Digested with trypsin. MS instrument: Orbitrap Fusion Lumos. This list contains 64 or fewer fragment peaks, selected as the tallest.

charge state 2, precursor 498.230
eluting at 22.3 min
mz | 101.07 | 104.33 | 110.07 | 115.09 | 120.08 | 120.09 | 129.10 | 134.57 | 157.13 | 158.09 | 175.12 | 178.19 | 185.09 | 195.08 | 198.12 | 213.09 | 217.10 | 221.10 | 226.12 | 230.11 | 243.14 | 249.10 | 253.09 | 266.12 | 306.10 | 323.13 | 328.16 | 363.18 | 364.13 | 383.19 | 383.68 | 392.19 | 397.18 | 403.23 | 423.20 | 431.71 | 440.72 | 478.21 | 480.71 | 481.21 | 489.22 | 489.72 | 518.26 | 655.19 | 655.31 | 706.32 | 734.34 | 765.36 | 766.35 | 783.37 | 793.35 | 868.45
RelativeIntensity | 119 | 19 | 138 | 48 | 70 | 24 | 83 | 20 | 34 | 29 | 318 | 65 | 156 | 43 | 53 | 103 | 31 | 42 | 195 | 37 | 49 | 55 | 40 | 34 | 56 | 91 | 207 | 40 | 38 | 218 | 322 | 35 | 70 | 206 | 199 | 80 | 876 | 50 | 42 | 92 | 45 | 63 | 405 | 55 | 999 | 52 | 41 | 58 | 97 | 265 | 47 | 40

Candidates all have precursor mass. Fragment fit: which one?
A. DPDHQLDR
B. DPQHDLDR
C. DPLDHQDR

Answer: B

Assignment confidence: 99%
Assignments: 101.07 -> imm. Q, 110.07 -> imm. H, 158.09 -> y1-NH3, 175.12 -> y1, 185.09 -> a2, 195.08 -> b2-H2O, 198.12 -> int. PQ-CO, 213.09 -> b2, 226.12 -> int. PQ, 253.09 -> int. HD, 323.13 -> b3-H2O, 328.16 -> y5++, 363.18 -> int. PQH, 383.19 -> y6-H2O++, 383.68 -> y6-NH3++, 392.19 -> y6++, 403.23 -> y3, 431.71 -> y7-H2O++, 440.72 -> y7++, 478.21 -> b4, 489.22 -> p-H2O++, 489.72 -> p-NH3++, 518.26 -> y4, 655.31 -> y5, 706.32 -> b6, 765.36 -> y6-H2O, 766.35 -> y6-NH3, 783.37 -> y6